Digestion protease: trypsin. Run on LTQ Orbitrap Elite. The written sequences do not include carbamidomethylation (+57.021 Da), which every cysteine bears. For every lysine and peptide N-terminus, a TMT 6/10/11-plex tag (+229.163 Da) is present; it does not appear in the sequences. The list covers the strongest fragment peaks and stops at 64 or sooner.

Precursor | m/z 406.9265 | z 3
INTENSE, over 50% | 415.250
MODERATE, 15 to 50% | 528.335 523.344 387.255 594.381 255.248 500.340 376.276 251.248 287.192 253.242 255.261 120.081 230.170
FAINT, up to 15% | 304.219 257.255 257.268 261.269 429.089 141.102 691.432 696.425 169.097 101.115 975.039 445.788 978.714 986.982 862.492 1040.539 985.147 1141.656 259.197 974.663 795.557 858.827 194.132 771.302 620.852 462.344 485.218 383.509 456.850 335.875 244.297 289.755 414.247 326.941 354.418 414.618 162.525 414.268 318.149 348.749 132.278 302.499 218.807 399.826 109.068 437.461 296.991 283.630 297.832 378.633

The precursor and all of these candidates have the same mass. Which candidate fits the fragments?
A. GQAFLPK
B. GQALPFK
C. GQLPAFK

Result: C, GQLPAFK.

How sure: confident, 99%
Annotation: b2 415.250, b3 528.335, y2 523.344, a2 387.255, y3 594.381, a3 500.340, y1 376.276, b1 287.192, imm F 120.081, tag ion 230.170, int PA-CO 141.102, y4 691.432, b5 696.425, int PA 169.097, a1 259.197